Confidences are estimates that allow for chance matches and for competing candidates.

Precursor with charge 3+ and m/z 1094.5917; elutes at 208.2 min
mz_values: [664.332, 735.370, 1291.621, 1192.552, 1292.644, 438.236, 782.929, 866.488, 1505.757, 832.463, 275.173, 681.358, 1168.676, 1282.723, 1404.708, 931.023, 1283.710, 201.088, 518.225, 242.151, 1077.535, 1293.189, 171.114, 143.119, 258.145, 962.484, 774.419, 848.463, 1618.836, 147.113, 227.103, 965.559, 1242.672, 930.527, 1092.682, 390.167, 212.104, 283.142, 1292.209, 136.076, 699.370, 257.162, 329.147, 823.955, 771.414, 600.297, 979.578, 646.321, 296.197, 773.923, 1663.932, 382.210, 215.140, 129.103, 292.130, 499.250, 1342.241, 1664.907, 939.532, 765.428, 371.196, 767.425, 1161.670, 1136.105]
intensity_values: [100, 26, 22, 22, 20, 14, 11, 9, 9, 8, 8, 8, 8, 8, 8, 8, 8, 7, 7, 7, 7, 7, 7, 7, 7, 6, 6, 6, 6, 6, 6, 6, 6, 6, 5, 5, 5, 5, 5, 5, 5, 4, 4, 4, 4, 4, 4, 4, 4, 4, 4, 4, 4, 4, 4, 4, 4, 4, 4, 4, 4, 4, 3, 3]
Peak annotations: 147.113: y1 +K, 275.173: y2 +Q, 438.236: y3 +Y, 664.332: y5 +PE, 735.370: y6 +A, 848.463: y7 +L, 1077.535: y9 +DN, 1192.552: y10 +D, 1291.621: y11 +V, 646.321: y11^2, 1404.708: y12 +L, 1505.757: y13 +T, 1618.836: y14 +L, 1242.672: y22^2, 1292.209: y23^2 +V, 171.114: b2 +GI, 242.151: b3 +A, 371.196: b4 +E, 499.250: b5 +Q, 600.297: b6 +T, 699.370: b7 +V, 1168.676: b11, 1282.723: b12 +N, 782.929: b15^2 +PNA, 1663.932: b16 +V, 832.463: b16^2, 939.532: b18^2 +LT, 129.103: y1-H2O, 257.162: y2-H2O, 258.145: y2-NH3, 681.358: b7-H2O, 773.923: b15-H2O^2, 774.419: b15-NH3^2, 823.955: b16-NH3^2, 930.527: b18-H2O^2, 931.023: b18-NH3^2, 143.119: a2, 201.088: int AE, 212.104: int NP, 215.140: int TL, 227.103: int PE, 283.142: int PNA, 292.130: int YQ, 329.147: int AEQ, 382.210: int PNAV, 390.167: int PEY, 518.225: int PEYQ, 136.076: Y immonium
ID: GIAEQTVVTLRNPNAVLTLVDDNLAPEYQK
Estimated confidence: near certain
PTMs: none | Elemental formula: C144H237N39O48 | Precursor error: +7.0 ppm | Matched intensity: 82% | From protein: Ras GTPase-activating-like protein IQGAP2 (IQGAP2, Q13576) | Protein positions: 228-257 | Precursor neutral mass: 3280.753 Da | Order taken from the database: G1-I2, T9-R11, P13-A15, D22-N23, P26-E27

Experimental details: Sample from Homo sapiens. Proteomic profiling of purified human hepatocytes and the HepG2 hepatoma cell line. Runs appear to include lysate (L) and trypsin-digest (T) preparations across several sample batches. Recorded for this sample: method: Q Exactive, LC-MS/MS. enzyme=trypsin. The fragments were produced by HCD.